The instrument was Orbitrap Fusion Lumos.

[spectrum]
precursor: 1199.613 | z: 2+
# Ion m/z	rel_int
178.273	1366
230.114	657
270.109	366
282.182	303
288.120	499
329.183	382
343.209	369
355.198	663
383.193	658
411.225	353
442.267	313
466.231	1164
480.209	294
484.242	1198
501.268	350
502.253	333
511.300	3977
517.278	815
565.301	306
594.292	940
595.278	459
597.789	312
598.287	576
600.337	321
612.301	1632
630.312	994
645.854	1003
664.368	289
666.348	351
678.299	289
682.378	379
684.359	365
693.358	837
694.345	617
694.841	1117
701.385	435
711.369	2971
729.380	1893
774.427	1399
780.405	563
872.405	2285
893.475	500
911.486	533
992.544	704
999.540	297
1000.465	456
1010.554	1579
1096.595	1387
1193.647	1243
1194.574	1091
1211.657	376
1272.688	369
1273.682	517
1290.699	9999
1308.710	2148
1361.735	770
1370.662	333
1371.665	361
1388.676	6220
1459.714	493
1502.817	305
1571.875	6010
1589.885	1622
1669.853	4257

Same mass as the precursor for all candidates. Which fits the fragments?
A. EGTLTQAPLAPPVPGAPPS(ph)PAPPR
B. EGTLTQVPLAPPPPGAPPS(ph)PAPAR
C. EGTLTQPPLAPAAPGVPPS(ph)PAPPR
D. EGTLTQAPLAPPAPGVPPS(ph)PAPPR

Answer B: EGTLTQVPLAPPPPGAPPS(ph)PAPAR. Matching the b and y ions to the spectrum gives 5 for A, 16 for B, 4 for C and 5 for D.

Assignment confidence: near certain
Assignments: 230.114 (internal TQ), 270.109 (b(3)-H2O), 282.182 (internal PLA), 288.120 (b(3)), 329.183 (internal TQV), 343.209 (y(3)), 383.193 (b(4)-H2O), 442.267 (internal LTQV), 484.242 (b(5)-H2O), 502.253 (b(5)), 511.300 (y(5)), 517.278 (internal PPPPGA), 597.789 (y(12)++), 612.301 (b(6)-H2O), 630.312 (b(6)), 645.854 (y(14)-H3PO4++), 678.299 (y(6)), 694.841 (y(14)++), 701.385 (a(7)), 711.369 (b(7)-H2O), 729.380 (b(7)), 774.427 (y(8)-H3PO4), 872.405 (y(8)), 992.544 (b(10)-H2O), 1000.465 (y(10)), 1010.554 (b(10)), 1096.595 (y(12)-H3PO4), 1193.647 (y(13)-H3PO4), 1194.574 (y(12)), 1290.699 (y(14)-H3PO4), 1361.735 (y(15)-H3PO4), 1370.662 (y(14)-H2O), 1371.665 (y(14)-H2O iso1), 1388.676 (y(14)), 1459.714 (y(15)), 1571.875 (y(17)-H3PO4), 1669.853 (y(17))